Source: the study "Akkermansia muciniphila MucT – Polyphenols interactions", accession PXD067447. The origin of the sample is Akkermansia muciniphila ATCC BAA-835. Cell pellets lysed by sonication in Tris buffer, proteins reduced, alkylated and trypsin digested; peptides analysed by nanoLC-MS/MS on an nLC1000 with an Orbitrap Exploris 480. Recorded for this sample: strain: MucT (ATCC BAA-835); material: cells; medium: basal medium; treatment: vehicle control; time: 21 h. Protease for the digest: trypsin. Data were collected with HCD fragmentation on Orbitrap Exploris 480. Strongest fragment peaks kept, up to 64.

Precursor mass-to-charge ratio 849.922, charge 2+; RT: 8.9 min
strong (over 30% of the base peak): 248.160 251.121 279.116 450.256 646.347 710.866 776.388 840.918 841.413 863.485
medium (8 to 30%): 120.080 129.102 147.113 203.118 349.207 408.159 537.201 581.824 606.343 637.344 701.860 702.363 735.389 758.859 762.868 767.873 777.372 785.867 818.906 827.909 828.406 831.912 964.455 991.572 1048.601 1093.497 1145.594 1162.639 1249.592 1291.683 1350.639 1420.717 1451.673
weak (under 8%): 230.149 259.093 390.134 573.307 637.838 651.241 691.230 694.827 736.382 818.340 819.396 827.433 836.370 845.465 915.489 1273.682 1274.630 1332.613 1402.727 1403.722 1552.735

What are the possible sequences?
FMEENGKKEGVTTTK
ID confidence: very strong

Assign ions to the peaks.
y1 147.113
y2 248.160
y3 349.207
y4 450.256
y6 606.343
y7 735.389
y8 863.485
y9 991.572
y10 1048.601
y11 1162.639
y11^2+ 581.824
y12 1291.683
y12^2+ 646.347
y13 1420.717
y13^2+ 710.866
y14^2+ 776.388
b2 279.116
b3 408.159
b4 537.201
b5 651.241
b7 836.370
b8 964.455
b9 1093.497
b11 1249.592
b12 1350.639
b13 1451.673
b14 1552.735
y1-18 129.102
y2-18 230.149
y8-18 845.465
y11-17^2+ 573.307
y12-18 1273.682
y12-18^2+ 637.344
y12-17^2+ 637.838
y13-18 1402.727
y13-18^2+ 701.860
y13-17^2+ 702.363
b6-17 691.230
b7-18 818.340
b12-18 1332.613
b14-18^2+ 767.873
a2 251.121
p-18^2+ 840.918
p-17^2+ 841.413
internal EE 259.093
internal MEE 390.134
immonium F 120.080
y13-18 isotope 1403.722